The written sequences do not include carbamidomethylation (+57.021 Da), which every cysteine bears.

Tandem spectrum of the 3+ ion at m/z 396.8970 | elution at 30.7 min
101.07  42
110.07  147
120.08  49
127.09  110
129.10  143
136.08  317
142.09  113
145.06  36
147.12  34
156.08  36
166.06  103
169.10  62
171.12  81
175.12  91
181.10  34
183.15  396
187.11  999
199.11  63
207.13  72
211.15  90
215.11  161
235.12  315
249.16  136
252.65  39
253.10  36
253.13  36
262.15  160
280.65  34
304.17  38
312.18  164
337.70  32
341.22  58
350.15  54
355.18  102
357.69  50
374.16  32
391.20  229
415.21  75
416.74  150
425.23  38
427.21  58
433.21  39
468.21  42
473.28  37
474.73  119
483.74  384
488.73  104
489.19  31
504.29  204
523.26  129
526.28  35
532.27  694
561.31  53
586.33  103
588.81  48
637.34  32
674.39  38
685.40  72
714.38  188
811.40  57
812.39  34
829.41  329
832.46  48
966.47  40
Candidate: KLESAGVIESR
Probability correct: 0.60
Next best: KLESGGIIESR (prob. 0.10)
Assigned peaks (first sequence): y1 at 175.12; y4++ at 252.65; y2 at 262.15; y7-NH3++ at 357.69; y3 at 391.20; y4 at 504.29; b6 at 586.33; b7 at 685.40; y7-NH3 at 714.38

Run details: The sample: material: bacterial cells; medium: meat simulation medium; time: exponential growth phase. The proteins underwent trypsin digestion. Spectra were acquired by HCD fragmentation; the instrument was Q Exactive HF-X.